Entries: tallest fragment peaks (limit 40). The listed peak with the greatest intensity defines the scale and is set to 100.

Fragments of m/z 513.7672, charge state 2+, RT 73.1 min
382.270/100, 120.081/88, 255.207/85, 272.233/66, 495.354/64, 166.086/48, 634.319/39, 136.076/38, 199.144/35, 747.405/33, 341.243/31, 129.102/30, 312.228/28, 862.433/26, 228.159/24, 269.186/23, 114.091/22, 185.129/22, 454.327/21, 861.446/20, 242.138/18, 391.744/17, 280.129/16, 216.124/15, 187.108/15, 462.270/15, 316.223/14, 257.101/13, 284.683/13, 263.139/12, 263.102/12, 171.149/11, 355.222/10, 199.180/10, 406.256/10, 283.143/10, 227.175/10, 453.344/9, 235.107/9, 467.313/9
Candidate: KSFVDGLNF
Confidence: 98%
Other contenders: none in contention
Calculated monoisotopic mass: 1025.5182 Da
Error: +1.6 ppm
Intensity explained: 25%
Protein: Protein Tob1 (TOB1, P50616)
Location: 319-327
Organism: Homo sapiens
Measured neutral mass: 1025.520 Da
Order not shown by the fragments: K1-V4, D5-G6
Assigned peaks:
382.270/100 "unknown", 120.081/88 "immonium F", 255.207/85 "unknown", 272.233/66 "unknown", 495.354/64 "unknown", 166.086/48 "y_1", 634.319/39 "b_6", 136.076/38 "unknown", 199.144/35 "unknown", 747.405/33 "b_7", 341.243/31 "unknown", 129.102/30 "unknown", 312.228/28 "unknown", 862.433/26 "unknown", 228.159/24 "unknown", 269.186/23 "unknown", 114.091/22 "unknown", 185.129/22 "unknown", 454.327/21 "unknown", 861.446/20 "b_8", 242.138/18 "unknown", 391.744/17 "unknown", 280.129/16 "y_2", 216.124/15 "unknown", 187.108/15 "unknown", 462.270/15 "b_4", 316.223/14 "unknown", 257.101/13 "unknown", 284.683/13 "unknown", 263.139/12 "unknown", 263.102/12 "y_2-NH3", 171.149/11 "unknown", 355.222/10 "unknown", 199.180/10 "unknown", 406.256/10 "unknown", 283.143/10 "unknown", 227.175/10 "unknown", 453.344/9 "unknown", 235.107/9 "unknown", 467.313/9 "unknown"

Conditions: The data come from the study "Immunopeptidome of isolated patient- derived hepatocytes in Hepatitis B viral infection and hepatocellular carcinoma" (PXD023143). The sample was sourced from Homo sapiens. Sample details: extract: HLA-I bound peptides (immunoprecipitation). These are peptides measured without any protease digest. The fragmentation method was HCD, and the measurements were made on Orbitrap Fusion Lumos.